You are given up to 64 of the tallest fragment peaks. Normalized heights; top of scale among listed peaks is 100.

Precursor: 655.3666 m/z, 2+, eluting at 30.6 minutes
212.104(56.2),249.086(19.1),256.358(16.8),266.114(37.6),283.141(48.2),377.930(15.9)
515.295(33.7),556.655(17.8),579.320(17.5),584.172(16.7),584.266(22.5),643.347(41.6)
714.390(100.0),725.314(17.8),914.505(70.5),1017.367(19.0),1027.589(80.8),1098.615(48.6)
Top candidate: NPALK[Lactyl]AQSGPVR
P(correct): 90%
Elemental formula: C56H96N18O18 | Mass error: +2.8 ppm | Protein match: Adenylyl cyclase-associated protein 1 (CAP1, Q01518) | Organism: Homo sapiens | Residues whose order the peaks leave open: N1-P2, S8-R12
Explained peaks:
212.104(56.2) b_2,249.086(19.1) unassigned,256.358(16.8) unassigned,266.114(37.6) b_3-NH3,283.141(48.2) b_3,377.930(15.9) unassigned
515.295(33.7) y_5,556.655(17.8) unassigned,579.320(17.5) b_5-NH3,584.172(16.7) unassigned,584.266(22.5) unassigned,643.347(41.6) y_6
714.390(100.0) y_7,725.314(17.8) unassigned,914.505(70.5) y_8,1017.367(19.0) unassigned,1027.589(80.8) y_9,1098.615(48.6) y_10

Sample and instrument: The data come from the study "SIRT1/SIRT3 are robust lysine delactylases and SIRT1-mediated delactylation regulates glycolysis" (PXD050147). Taxon: Homo sapiens. Proteolytic enzyme: trypsin. Instrument used: Q Exactive HF. Fragmentation used: HCD.